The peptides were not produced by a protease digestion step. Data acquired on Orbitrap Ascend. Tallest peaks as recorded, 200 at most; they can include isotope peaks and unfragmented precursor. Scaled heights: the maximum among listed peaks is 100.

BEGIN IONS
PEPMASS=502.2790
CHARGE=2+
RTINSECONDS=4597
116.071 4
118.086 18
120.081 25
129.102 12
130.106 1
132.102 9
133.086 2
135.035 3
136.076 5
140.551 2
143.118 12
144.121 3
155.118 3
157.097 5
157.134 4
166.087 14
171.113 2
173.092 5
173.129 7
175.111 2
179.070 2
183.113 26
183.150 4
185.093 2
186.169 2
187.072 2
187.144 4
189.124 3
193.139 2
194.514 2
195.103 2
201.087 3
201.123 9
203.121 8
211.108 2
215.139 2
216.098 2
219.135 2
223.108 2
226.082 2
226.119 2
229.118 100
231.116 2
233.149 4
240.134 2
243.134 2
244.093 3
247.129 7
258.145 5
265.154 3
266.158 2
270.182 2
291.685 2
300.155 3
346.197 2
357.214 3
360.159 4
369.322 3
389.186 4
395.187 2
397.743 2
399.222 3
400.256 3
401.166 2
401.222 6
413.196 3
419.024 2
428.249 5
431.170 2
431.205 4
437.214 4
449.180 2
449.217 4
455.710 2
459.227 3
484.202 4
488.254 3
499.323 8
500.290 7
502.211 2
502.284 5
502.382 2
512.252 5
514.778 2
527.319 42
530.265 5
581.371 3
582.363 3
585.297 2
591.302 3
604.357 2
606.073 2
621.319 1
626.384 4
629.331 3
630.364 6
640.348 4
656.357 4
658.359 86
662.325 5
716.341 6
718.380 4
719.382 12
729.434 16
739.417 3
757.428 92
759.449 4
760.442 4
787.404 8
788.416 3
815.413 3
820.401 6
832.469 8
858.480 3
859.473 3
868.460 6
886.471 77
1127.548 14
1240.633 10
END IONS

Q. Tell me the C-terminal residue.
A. V (valine).

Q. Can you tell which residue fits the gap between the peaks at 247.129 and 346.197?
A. Measured gap 99.068 versus residue mass 99.068: a match to valine (V).

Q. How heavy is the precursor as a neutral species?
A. Applying (m/z − 1.00728) × 2 yields 1002.543 Da.

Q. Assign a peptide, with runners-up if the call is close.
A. KEGLVMVEV - 99%

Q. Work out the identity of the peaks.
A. y1 118.086 | internal-GL-CO 143.118 | internal-GL-CO M+1 144.121 | internal-GL 171.113 | internal-EG 187.072 | internal-VM-CO 203.121 | y2-H2O 229.118 | internal-VM 231.116 | b2-H2O 240.134 | y2 247.129 | b2 258.145 | internal-GLV 270.182 | internal-EGL 300.155 | y3 346.197 | internal-MVE 360.159 | internal-EGLV 399.222 | a4 400.256 | internal-GLVM 401.222 | b4 428.249 | y4-H2O 459.227 | a5 499.323 | b5 527.319 | a6 630.364 | b6-H2O 640.348 | b6 658.359 | a7 729.434 | b7-H2O 739.417 | b7 757.428 | a8 858.480 | b8-H2O 868.460 | b8 886.471

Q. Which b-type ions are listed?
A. b2, b4, b5, b6, b7 and b8.

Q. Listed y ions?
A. y1, y2 and y3.